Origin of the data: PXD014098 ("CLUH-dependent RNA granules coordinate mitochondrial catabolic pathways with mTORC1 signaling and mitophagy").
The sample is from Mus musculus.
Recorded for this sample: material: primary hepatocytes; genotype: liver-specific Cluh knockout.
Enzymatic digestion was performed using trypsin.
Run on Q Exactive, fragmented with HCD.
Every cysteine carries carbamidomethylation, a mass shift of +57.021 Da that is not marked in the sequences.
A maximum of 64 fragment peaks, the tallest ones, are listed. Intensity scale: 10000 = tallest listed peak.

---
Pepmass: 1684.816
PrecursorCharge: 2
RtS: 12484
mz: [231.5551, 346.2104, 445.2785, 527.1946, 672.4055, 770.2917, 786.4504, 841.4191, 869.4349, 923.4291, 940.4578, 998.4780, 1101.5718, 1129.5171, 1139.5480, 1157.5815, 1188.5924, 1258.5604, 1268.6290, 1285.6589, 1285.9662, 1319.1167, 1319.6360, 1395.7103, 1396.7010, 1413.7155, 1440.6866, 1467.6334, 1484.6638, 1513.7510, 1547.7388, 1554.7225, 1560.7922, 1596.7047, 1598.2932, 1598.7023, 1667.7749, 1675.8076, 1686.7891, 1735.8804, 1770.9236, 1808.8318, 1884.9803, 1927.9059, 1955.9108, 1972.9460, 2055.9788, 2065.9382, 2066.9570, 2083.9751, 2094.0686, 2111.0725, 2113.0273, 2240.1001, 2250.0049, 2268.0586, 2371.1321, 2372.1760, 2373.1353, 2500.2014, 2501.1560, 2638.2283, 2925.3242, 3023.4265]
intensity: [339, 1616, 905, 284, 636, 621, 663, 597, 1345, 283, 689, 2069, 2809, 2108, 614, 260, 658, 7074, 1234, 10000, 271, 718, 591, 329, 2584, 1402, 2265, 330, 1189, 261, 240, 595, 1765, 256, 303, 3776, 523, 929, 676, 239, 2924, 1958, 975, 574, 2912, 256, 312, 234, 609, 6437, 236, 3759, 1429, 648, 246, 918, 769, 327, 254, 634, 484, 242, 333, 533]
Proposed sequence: FILDGWHEMEPENPLFQPSPSMNNLVAQK
Probability correct: 99%
Other contenders: -
Mods: none
Chemical formula: C152H226N38O45S2
Calculated monoisotopic mass: 3367.6006 Da
Matched intensity: 87%
Bonds covered: 19 of 28
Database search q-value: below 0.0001
Source protein: Hydroxyacyl-coenzyme A dehydrogenase, mitochondrial (Hadh, Q61425)
Organism: Mus musculus
Residues whose order the peaks leave open: F1-I2, L3-D4, G5-W6, P11-E12, P14-L15, P20-M22, N24-L25, Q28-K29
What each peak is: 346.2104 [y3]; 445.2785 [y4]; 527.1946 [internal HEME]; 672.4055 [y6]; 786.4504 [y7]; 869.4349 [b7]; 998.4780 [b8]; 1101.5718 [y10]; 1129.5171 [b9]; 1188.5924 [y11]; 1258.5604 [b10]; 1268.6290 [y12-NH3]; 1285.6589 [y12]; 1319.1167 [y23^2]; 1395.7103 [y13-H2O]; 1396.7010 [y13-NH3]; 1413.7155 [y13]; 1440.6866 [y25^2]; 1484.6638 [b12]; 1547.7388 [b27^2]; 1554.7225 [y27^2]; 1560.7922 [y14]; 1598.7023 [b13]; 1675.8076 [parent-H2O^2]; 1770.9236 [y16]; 1808.8318 [b15]; 1884.9803 [y17]; 1927.9059 [a16]; 1955.9108 [b16]; 2055.9788 [a17]; 2065.9382 [b17-H2O]; 2066.9570 [b17-NH3]; 2083.9751 [b17]; 2094.0686 [y19-NH3]; 2111.0725 [y19]; 2240.1001 [y20]; 2268.0586 [b19]; 2371.1321 [y21]; 2500.2014 [y22]; 3023.4265 [b26]